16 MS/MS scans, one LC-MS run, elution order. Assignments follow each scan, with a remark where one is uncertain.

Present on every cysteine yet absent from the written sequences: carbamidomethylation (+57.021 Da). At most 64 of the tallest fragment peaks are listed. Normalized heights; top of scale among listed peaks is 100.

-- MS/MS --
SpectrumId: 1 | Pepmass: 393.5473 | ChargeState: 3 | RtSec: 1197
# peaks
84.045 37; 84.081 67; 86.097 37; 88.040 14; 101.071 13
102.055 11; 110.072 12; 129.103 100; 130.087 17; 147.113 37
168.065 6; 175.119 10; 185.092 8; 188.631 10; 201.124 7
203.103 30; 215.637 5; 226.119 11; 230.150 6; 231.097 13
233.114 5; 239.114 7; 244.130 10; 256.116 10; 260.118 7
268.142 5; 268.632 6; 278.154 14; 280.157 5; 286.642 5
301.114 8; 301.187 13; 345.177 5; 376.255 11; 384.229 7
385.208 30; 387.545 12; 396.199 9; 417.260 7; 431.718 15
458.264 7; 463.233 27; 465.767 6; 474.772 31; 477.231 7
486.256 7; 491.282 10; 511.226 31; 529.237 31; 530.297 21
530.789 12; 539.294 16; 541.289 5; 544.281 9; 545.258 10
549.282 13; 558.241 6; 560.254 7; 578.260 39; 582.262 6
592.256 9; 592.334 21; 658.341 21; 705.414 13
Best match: TEDKITDTKK
Posterior probability: 99%
Explained intensity: 52%
Bonds covered: 8 of 9
Annotation:
84.045,E-H2O immonium
84.081,K-NH3 immonium
86.097,L/I immonium
88.040,D immonium
102.055,E immonium
129.103,y1-H2O
130.087,y1-NH3
147.113,y1
188.631,y3^2
203.103,a2
231.097,b2
345.177,internal DTK
376.255,y3
387.545,prec-H2O^3
417.260,y7^2
458.264,internal DKIT
465.767,y8-H2O^2
474.772,y8^2
486.256,internal EDKI
491.282,y4
539.294,y9^2
592.334,y5
705.414,y6

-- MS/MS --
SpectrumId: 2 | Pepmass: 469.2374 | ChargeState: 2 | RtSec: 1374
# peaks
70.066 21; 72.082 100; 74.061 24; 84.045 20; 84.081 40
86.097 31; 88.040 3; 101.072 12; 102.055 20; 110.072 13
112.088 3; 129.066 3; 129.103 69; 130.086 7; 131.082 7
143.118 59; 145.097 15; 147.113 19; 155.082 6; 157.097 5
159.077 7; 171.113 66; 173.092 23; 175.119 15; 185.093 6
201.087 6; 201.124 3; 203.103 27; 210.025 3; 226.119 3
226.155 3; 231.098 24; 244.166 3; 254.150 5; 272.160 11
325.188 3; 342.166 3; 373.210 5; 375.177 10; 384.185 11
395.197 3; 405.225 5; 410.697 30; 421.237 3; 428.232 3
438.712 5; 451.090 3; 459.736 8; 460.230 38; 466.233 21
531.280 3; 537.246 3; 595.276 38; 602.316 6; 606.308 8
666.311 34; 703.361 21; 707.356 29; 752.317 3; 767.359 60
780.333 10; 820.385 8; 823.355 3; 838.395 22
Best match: VATAEAM(+15.99)TK
Posterior probability: 99%
Explained intensity: 74%
Bonds covered: 7 of 8
Annotation:
72.082,V immonium
74.061,T immonium
84.045,E-H2O immonium
84.081,K-NH3 immonium
102.055,E immonium
129.103,y1-H2O
130.086,y1-NH3
143.118,a2
145.097,internal AT-CO
147.113,y1
155.082,internal AT-H2O
171.113,b2
173.092,internal AT
201.087,internal AE
244.166,a3
254.150,b3-H2O
272.160,b3
325.188,b4-H2O
375.177,y7-H2O^2
384.185,y7^2
395.197,y3
410.697,y8-H2O^2
460.230,prec-H2O^2
466.233,y4
531.280,y5-CH4SO
595.276,y5
602.316,y6-CH4SO
666.311,y6
703.361,y7-CH4SO
767.359,y7
820.385,y8-H2O
838.395,y8

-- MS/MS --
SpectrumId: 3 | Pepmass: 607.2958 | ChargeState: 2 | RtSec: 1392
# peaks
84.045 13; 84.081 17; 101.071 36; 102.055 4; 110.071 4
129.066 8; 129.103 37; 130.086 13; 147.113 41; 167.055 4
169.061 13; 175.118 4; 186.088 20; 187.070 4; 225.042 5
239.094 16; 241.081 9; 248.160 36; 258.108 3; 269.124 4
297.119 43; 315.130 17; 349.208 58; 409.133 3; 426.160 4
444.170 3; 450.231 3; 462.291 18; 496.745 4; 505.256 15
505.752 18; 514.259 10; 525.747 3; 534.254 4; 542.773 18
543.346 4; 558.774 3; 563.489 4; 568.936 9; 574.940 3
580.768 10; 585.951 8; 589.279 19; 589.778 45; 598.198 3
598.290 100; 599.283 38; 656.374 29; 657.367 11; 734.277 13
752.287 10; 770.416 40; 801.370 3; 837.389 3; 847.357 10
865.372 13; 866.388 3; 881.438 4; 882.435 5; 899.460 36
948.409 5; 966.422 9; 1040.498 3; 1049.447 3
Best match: EGQENGHITTK
Posterior probability: 99%
Explained intensity: 76%
Bonds covered: 9 of 10
Annotation:
84.045,E-H2O immonium
84.081,K-NH3 immonium
101.071,Q immonium
102.055,a1
110.071,H immonium
129.103,y1-H2O
130.086,y1-NH3
147.113,y1
169.061,b2-H2O
186.088,internal GQ
187.070,b2
248.160,y2
258.108,internal QE
297.119,b3-H2O
315.130,b3
349.208,y3
426.160,b4-H2O
444.170,b4
450.231,y8^2
462.291,y4
505.256,y9-H2O^2
505.752,y9-NH3^2
514.259,y9^2
534.254,y10-NH3^2
542.773,y10^2
598.290,prec-H2O^2
656.374,y6
734.277,b7-H2O
752.287,b7
770.416,y7
837.389,a8
847.357,b8-H2O
865.372,b8
881.438,y8-H2O
882.435,y8-NH3
899.460,y8
948.409,b9-H2O
966.422,b9
1049.447,b10-H2O

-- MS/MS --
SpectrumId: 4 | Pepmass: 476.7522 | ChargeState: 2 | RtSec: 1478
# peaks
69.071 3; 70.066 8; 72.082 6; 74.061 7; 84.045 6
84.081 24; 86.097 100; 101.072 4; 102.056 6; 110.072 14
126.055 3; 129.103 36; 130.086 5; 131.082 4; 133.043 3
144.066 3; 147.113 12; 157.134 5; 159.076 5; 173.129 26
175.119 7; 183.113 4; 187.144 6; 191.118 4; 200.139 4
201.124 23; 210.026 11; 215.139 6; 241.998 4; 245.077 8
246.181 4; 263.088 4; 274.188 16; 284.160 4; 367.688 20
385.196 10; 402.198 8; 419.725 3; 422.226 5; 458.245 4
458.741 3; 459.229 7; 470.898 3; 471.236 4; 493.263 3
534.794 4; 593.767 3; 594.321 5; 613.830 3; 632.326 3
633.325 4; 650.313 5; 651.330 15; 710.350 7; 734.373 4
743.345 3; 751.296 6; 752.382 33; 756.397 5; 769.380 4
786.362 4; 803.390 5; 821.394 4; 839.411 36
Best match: ISTGTASSTK
Posterior probability: 99%
Explained intensity: 61%
Bonds covered: 6 of 9
Annotation:
74.061,T immonium
84.081,K-NH3 immonium
86.097,L/I immonium
129.103,y1-H2O
130.086,y1-NH3
131.082,internal TG-CO
147.113,y1
159.076,internal TG
173.129,a2
183.113,b2-H2O
201.124,b2
284.160,b3-H2O
367.688,y8-H2O^2
422.226,y4
493.263,y5
633.325,y7-H2O
651.330,y7
734.373,y8-H2O
752.382,y8
821.394,y9-H2O
839.411,y9

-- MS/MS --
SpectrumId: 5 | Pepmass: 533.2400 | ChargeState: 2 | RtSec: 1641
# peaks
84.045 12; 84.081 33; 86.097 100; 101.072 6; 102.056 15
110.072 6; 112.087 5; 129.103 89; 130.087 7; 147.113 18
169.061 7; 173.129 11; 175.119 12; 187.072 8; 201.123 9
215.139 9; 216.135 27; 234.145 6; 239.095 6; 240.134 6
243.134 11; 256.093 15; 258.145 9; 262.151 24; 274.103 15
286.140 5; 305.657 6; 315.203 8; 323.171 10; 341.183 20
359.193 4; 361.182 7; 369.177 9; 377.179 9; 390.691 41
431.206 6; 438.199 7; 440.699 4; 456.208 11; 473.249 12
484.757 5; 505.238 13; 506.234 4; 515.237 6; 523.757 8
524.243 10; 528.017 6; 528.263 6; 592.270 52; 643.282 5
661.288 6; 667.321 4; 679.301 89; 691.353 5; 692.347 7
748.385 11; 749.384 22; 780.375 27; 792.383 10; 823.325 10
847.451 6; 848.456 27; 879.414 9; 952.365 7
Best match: EGSLSSQDSR
Posterior probability: 90%
Explained intensity: 49%
Bonds covered: 8 of 9
Annotation:
84.045,E-H2O immonium
86.097,L/I immonium
101.072,Q immonium
102.056,a1
112.087,R-NH3 immonium
169.061,b2-H2O
173.129,internal SL-CO
175.119,y1
187.072,b2
201.123,internal SL
240.134,internal GSL-H2O
256.093,b3-H2O
258.145,internal GSL
262.151,y2
274.103,b3
369.177,b4-H2O
377.179,y3
431.206,y8-H2O^2
456.208,b5-H2O
505.238,y4
524.243,prec-H2O^2
592.270,y5
661.288,y6-H2O
679.301,y6
792.383,y7
879.414,y8

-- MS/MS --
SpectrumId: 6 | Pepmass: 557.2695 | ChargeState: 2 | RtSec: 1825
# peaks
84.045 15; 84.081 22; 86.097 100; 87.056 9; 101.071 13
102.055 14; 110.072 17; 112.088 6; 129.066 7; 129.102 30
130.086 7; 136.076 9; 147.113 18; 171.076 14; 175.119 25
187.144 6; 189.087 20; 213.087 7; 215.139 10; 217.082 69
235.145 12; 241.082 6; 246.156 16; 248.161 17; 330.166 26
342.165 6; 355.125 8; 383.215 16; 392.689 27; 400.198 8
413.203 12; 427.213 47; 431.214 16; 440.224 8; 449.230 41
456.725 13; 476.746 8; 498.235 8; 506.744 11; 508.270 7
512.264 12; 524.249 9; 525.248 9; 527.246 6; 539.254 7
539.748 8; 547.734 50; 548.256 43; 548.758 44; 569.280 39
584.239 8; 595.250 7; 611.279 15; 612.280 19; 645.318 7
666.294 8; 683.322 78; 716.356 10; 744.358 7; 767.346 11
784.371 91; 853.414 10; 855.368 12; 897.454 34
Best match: TDLTNGEHAR
Posterior probability: 99%
Explained intensity: 62%
Bonds covered: 8 of 9
Annotation:
84.045,E-H2O immonium
86.097,L/I immonium
87.056,N immonium
102.055,E immonium
110.072,H immonium
112.088,R-NH3 immonium
175.119,y1
187.144,internal LT-CO
189.087,a2
215.139,internal LT
217.082,b2
246.156,y2
330.166,b3
342.165,y6^2
383.215,y3
392.689,y7^2
413.203,b4-H2O
431.214,b4
440.224,y8-H2O^2
449.230,y8^2
498.235,y9-NH3^2
506.744,y9^2
527.246,b5-H2O
548.758,prec-NH3^2
569.280,y5
666.294,y6-NH3
683.322,y6
767.346,y7-NH3
784.371,y7
897.454,y8

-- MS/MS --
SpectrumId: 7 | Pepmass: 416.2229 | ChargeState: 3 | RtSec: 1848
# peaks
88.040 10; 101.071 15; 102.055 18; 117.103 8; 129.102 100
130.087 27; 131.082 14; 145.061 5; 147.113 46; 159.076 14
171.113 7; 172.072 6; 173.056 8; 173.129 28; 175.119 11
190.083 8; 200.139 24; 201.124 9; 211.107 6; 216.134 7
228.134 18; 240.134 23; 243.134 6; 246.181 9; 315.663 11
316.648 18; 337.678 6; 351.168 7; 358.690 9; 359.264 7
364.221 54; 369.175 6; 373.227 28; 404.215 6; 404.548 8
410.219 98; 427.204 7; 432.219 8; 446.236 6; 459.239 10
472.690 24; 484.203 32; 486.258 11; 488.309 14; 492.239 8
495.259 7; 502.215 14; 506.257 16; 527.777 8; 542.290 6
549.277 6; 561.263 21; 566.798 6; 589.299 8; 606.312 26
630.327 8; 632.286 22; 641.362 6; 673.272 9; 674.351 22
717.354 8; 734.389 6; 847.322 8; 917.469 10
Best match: EKEDEKELVK
Posterior probability: 99%
Explained intensity: 50%
Bonds covered: 6 of 9
Annotation:
88.040,D immonium
102.055,a1
129.102,y1-H2O
130.087,y1-NH3
147.113,y1
240.134,b2-H2O
246.181,y2
359.264,y3
364.221,y6-H2O^2
369.175,b3-H2O
373.227,y6^2
410.219,prec-H2O^3
484.203,b4-H2O
486.258,y8-H2O^2
488.309,y4
492.239,b8-H2O^2
495.259,y8^2
502.215,b4

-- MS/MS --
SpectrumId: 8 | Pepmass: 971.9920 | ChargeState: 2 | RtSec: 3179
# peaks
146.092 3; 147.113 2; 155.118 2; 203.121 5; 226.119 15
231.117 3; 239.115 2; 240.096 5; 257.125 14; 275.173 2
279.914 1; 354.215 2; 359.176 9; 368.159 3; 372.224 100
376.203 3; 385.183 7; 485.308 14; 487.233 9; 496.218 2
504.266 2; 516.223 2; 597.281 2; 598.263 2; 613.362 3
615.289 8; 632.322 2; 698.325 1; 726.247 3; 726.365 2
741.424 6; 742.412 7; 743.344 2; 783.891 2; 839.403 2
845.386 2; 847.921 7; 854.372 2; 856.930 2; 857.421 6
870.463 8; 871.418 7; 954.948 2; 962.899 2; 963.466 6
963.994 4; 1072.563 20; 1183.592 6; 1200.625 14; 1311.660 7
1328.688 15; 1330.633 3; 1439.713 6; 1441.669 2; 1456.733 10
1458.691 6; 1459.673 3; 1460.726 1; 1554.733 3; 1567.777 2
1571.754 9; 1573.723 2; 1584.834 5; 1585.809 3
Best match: VMQQQQQTTQ(+0.98)QQLPQK
Posterior probability: 55%
Competing matches: VMQQQQQTTQQ(+0.98)QLPQK (prob. 40%)
Annotation under the best match:
147.113,y1
203.121,a2
226.119,internal PQ
231.117,b2
257.125,internal QQ
275.173,y2
354.215,y3-H2O
359.176,b3
372.224,y3
385.183,internal QQQ
485.308,y4
487.233,b4
516.223,internal MQQQ
597.281,b5-H2O
598.263,b5-NH3
613.362,y5
615.289,b5
741.424,y6
743.344,b6
783.891,y13-H2O^2
847.921,y14-H2O^2
854.372,b7-NH3
856.930,y14^2
870.463,y7
871.418,b7
963.466,prec-NH3^2
1072.563,y9
1183.592,y10-NH3
1200.625,y10
1311.660,y11-NH3
1328.688,y11
1439.713,y12-NH3
1456.733,y12
1458.691,b12
1554.733,b13-NH3
1567.777,y13-NH3
1571.754,b13

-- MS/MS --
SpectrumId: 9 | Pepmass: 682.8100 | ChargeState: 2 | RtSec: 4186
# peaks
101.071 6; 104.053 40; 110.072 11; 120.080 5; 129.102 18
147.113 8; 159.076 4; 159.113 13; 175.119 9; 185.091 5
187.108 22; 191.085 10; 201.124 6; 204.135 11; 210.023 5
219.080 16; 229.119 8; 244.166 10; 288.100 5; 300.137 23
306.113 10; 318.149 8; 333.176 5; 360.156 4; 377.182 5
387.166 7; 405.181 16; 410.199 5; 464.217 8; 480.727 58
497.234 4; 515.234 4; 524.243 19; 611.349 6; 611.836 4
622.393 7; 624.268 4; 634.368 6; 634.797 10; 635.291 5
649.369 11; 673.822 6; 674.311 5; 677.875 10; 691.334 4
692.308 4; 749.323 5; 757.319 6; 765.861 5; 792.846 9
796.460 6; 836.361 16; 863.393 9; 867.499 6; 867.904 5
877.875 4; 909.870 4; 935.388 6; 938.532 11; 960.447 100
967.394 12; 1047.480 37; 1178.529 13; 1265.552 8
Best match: VSMSPGDQVMEGK
Posterior probability: 90%
Explained intensity: 67%
Bonds covered: 9 of 12
Annotation:
101.071,Q immonium
104.053,M immonium
129.102,y1-H2O
147.113,y1
159.113,a2
185.091,internal SP
187.108,b2
191.085,internal SM-CO
204.135,y2
219.080,internal SM
288.100,internal SMS-H2O
300.137,b3-H2O
306.113,internal SMS
318.149,b3
333.176,y3
387.166,b4-H2O
405.181,b4
464.217,y4
480.727,y9^2
497.234,internal PGDQV
515.234,y10-H2O^2
524.243,y10^2
624.268,y12-H2O^2
863.393,y8
960.447,y9
1047.480,y10
1178.529,y11
1265.552,y12

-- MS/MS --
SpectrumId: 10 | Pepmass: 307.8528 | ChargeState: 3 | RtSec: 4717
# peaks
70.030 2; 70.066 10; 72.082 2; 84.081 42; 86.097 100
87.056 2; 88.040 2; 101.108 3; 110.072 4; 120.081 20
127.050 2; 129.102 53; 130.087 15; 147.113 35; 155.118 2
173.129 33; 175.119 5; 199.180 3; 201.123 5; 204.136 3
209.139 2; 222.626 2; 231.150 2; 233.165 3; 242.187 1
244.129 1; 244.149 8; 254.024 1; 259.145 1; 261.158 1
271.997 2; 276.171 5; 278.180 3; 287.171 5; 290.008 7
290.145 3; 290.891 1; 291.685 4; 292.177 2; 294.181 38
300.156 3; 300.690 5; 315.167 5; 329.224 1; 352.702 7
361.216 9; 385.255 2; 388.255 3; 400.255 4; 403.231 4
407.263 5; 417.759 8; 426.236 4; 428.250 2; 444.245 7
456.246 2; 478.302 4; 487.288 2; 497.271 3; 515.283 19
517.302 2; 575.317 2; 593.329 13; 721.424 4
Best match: SLKDALFK
Posterior probability: 99%
Explained intensity: 83%
Bonds covered: 7 of 7
Annotation:
84.081,K-NH3 immonium
86.097,L/I immonium
88.040,D immonium
101.108,K immonium
120.081,F immonium
129.102,y1-H2O
130.087,y1-NH3
147.113,y1
173.129,a2
201.123,b2
204.136,y3^2
222.626,b4^2
233.165,internal LF-CO
242.187,internal LK
244.129,internal KD
261.158,internal LF
276.171,y2-H2O
294.181,y2
300.156,internal DAL
315.167,internal KDA
352.702,y6-NH3^2
361.216,y6^2
407.263,y3
417.759,y7^2
426.236,b4-H2O
428.250,internal LKDA
444.245,b4
478.302,y4
487.288,a5
497.271,b5-H2O
515.283,b5
575.317,y5-H2O
593.329,y5
721.424,y6

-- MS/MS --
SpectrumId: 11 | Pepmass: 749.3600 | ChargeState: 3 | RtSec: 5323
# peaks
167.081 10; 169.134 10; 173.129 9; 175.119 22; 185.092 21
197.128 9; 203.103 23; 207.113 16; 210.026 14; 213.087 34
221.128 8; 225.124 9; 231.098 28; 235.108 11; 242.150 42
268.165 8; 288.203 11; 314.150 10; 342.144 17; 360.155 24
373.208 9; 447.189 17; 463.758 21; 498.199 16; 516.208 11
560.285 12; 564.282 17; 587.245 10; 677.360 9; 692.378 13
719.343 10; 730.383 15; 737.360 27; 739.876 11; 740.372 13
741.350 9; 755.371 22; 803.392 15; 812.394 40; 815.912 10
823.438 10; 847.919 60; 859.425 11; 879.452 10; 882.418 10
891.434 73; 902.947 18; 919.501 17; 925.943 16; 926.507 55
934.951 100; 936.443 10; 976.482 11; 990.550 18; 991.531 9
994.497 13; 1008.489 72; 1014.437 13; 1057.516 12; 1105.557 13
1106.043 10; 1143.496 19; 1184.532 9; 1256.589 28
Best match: ETFSSAEGTVDKDTTIM(+15.99)ELR
Posterior probability: 99%
Explained intensity: 51%
Bonds covered: 10 of 19
Annotation:
175.119,y1
203.103,a2
207.113,internal FS-CO
213.087,b2-H2O
231.098,b2
235.108,internal FS
288.203,y2
360.155,b3-H2O
447.189,b4-H2O
564.282,y4
677.360,y5
803.392,y14-H2O^2
812.394,y14^2
847.919,y15^2
891.434,y16^2
902.947,y17-CH4SO^2
925.943,y17-H2O^2
934.951,y17^2
976.482,y8-H2O
994.497,y8
1008.489,y18^2
1105.557,y9-NH3

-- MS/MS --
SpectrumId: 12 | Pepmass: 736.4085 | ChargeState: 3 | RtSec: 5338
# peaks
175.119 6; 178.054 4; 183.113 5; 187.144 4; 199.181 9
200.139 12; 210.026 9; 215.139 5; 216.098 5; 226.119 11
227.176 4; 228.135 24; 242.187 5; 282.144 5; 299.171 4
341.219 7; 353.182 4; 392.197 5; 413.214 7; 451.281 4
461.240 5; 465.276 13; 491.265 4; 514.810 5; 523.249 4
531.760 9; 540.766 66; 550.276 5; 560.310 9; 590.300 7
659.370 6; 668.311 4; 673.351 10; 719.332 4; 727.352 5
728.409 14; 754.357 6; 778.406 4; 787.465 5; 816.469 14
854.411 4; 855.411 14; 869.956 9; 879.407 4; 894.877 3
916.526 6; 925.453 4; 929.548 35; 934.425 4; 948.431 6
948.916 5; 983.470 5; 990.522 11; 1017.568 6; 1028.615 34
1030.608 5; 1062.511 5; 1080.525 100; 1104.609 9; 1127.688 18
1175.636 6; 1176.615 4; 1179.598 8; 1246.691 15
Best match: INLKPSYLVVPQTGFHHEK
Posterior probability: 99%
Explained intensity: 65%
Bonds covered: 11 of 18
Annotation:
200.139,a2
226.119,internal PQ
228.135,b2
242.187,internal LK
341.219,b3
413.214,y3
461.240,internal PSYL
465.276,b8^2
514.810,b9^2
531.760,y9-H2O^2
540.766,y9^2
550.276,y4
560.310,internal PSYLV
590.300,y10^2
816.469,b7
855.411,y7
869.956,y15^2
929.548,b8
983.470,y8
1028.615,b9
1062.511,y9-H2O
1080.525,y9
1127.688,b10
1179.598,y10

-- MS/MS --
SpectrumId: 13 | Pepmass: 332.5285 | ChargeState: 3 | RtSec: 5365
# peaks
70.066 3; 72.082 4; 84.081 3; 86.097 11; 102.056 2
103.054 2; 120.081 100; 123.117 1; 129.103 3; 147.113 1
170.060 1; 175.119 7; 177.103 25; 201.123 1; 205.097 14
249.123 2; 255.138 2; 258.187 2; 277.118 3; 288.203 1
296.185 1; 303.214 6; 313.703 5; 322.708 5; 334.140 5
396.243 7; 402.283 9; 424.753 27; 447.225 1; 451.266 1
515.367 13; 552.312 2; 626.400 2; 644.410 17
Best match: FGFELVKR
Posterior probability: 99%
Explained intensity: 93%
Bonds covered: 7 of 7
Annotation:
72.082,V immonium
84.081,K-NH3 immonium
86.097,L/I immonium
102.056,E immonium
120.081,F immonium
175.119,y1
177.103,a2
205.097,b2
249.123,internal FE-CO
258.187,y4^2
277.118,internal FE
303.214,y2
313.703,y5-H2O^2
322.708,y5^2
334.140,internal GFE
396.243,y6^2
402.283,y3
424.753,y7^2
447.225,internal GFEL
515.367,y4
626.400,y5-H2O
644.410,y5

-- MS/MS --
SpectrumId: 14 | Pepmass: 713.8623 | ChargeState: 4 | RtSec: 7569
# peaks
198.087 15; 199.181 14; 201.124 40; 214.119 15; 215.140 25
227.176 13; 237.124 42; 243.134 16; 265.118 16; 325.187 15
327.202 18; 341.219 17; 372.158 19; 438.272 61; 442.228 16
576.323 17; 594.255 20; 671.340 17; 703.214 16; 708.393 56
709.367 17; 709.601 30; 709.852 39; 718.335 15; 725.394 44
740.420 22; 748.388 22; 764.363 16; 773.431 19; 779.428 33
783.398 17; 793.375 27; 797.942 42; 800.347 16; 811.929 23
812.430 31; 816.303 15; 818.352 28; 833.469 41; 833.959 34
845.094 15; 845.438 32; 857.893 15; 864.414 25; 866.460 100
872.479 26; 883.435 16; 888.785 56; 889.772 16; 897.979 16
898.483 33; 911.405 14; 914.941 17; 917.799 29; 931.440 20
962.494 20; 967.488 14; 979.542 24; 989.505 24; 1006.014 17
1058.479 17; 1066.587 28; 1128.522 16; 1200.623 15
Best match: TSMNAHSLSEEADSLKHQLDVVIAEK
Posterior probability: 90%
Explained intensity: 29%
Bonds covered: 12 of 25
Annotation:
576.323,y10^2
594.255,b11^2
709.367,prec-H2O^4
709.601,prec-NH3^4
709.852,prec-NH3^4 iso1
740.420,y13^2
773.431,y7
783.398,y21^3
797.942,y14^2
833.469,y15^2
845.094,y23^3
888.785,y24^3
897.979,y16^2
898.483,y16^2 iso1
911.405,b9-H2O
917.799,y25^3
962.494,y17^2
1006.014,y18^2

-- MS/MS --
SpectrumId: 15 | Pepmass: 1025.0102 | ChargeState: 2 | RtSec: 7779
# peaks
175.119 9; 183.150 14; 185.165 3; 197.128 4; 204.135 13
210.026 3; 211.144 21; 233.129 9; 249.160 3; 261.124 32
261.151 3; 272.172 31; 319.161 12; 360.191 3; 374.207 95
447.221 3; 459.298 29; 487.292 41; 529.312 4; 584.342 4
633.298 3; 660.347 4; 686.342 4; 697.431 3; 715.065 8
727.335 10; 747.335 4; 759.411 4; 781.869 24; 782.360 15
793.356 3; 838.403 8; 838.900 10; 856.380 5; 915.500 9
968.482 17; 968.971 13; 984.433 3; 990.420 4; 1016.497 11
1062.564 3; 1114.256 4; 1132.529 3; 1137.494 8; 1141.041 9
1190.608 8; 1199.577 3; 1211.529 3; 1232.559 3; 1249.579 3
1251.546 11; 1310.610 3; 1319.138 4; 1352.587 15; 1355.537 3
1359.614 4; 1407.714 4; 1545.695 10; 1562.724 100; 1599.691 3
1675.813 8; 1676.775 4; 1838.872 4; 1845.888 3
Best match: IPYLPITNFNQ(+0.98)NWQDGK
Posterior probability: 50%
Competing matches: IPYLPITNFN(+0.98)QNWQDGK (prob. 45%); IPYLPITNFNQN(+0.98)WQDGK (prob. 5%)
Annotation under the best match:
183.150,a2
204.135,y2
211.144,b2
233.129,internal PY-CO
261.124,internal PY
319.161,y3
374.207,b3
447.221,y4
459.298,a4
487.292,b4
584.342,b5
633.298,y5
697.431,b6
747.335,y6
781.869,y13^2
838.403,y14^2
838.900,y14^2 iso1
968.482,y16^2
990.420,y8
1016.497,prec-NH3^2
1137.494,y9
1251.546,y10
1352.587,y11
1545.695,y13-NH3
1562.724,y13
1675.813,y14
1838.872,y15
1845.888,b15

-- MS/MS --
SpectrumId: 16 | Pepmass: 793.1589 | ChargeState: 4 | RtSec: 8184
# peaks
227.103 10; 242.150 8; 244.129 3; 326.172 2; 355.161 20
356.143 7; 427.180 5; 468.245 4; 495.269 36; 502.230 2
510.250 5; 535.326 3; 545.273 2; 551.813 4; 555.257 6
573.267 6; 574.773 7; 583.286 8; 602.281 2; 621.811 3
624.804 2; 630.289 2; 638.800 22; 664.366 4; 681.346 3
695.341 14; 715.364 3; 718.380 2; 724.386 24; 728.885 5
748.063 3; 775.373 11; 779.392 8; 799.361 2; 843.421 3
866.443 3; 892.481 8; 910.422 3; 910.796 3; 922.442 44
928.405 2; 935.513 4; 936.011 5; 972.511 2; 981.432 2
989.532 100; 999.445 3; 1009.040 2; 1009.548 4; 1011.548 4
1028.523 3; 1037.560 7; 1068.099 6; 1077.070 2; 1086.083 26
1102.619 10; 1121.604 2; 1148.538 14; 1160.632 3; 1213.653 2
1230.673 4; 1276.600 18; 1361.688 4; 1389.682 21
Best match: WAESVPEEAPGFSNTSLIILHQLEDKMK
Posterior probability: 90%
Explained intensity: 19%
Bonds covered: 8 of 27
Annotation:
545.273,a5
555.257,b5-H2O
573.267,b5
724.386,y19^3
748.063,y20^3
799.361,b7
866.443,y23^3
928.405,b8
935.513,y16^2
936.011,y16^2 iso1
981.432,b9-H2O
999.445,b9
1009.040,y17^2
1009.548,y17^2 iso1
1028.523,y8
1037.560,y18^2
1077.070,y19-H2O^2
1086.083,y19^2
1121.604,y20^2
Looks chimeric with: INDRFEFPEQLPLDEFLQK (3+), giving y4 535.326, y5 664.366, b6 775.373, y6 779.392, y7 892.481, b7 922.442, y8 989.532, y9 1102.619, b9 1148.538, y10 1230.673, b10 1276.600, b11 1389.682

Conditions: Sample organism: Homo sapiens. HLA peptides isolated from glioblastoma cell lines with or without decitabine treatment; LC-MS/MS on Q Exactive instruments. Sample details: material: glioblastoma cell line cells. Precursors were fragmented using HCD.